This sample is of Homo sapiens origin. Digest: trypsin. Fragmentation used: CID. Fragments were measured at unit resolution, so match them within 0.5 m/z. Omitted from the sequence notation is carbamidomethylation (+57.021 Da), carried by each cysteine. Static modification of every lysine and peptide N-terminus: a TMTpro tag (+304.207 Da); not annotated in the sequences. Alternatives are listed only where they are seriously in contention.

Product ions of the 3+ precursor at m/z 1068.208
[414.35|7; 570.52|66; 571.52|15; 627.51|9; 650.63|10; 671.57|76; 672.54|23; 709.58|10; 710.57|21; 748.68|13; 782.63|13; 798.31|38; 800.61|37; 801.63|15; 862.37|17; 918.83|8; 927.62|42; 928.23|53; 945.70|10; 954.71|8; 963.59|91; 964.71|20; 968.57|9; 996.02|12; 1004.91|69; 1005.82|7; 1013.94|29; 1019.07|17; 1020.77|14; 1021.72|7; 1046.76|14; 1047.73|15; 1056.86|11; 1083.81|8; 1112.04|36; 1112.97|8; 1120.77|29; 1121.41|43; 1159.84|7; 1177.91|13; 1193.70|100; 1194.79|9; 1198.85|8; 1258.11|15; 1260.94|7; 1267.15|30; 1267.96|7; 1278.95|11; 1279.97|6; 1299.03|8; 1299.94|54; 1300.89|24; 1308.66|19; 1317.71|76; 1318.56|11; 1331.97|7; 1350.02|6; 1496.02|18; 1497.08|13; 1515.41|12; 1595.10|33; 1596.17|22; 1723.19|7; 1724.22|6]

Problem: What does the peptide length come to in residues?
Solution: The peptide is 25 residues long.

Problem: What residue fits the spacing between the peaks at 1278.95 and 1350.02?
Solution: Difference 71.07, in line with alanine (A) (residue mass 71.04).

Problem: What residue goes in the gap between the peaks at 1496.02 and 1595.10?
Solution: gap=99.08; residue=valine (V); residue mass=99.07

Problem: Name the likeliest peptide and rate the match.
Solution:
1. YNQPFEDTPVVQMATLTYETPQGLR - 0.99

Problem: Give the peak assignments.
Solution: y5 = 570.52, y5 iso1 = 571.52, b8(2+) = 650.63, y6 = 671.57, y6 iso1 = 672.54, b3 = 710.57, b10(2+) = 748.68, y7-18 = 782.63, b11(2+) = 798.31, y7 = 800.61, y7 iso1 = 801.63, b12(2+) = 862.37, b13-18(2+) = 918.83, b13(2+) = 927.62, y8-18 = 945.70, b5 = 954.71, y8 = 963.59, y8 iso1 = 964.71, b15-18(2+) = 1004.91, b15(2+) = 1013.94, y9-18 = 1046.76, y9-17 = 1047.73, b6 = 1083.81, b17-18(2+) = 1112.04, b17(2+) = 1120.77, y10-18 = 1159.84, y10 = 1177.91, y11-18 = 1260.94, y11 = 1278.95, y11 iso1 = 1279.97, b8 = 1299.94, b8 iso1 = 1300.89, y12-18 = 1331.97, y12 = 1350.02, b10 = 1496.02, b10 iso1 = 1497.08, b11 = 1595.10, b11 iso1 = 1596.17, b12 = 1723.19, b12 iso1 = 1724.22

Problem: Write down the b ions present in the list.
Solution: b3, b5, b6, b8, b10, b11, b12, b13, b15 and b17.

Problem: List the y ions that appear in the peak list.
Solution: y5, y6, y7, y8, y10, y11 and y12.

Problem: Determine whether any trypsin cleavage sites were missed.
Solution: None present.

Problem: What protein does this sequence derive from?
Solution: Holliday junction recognition protein (HJURP, Q8NCD3), residues 40 to 64.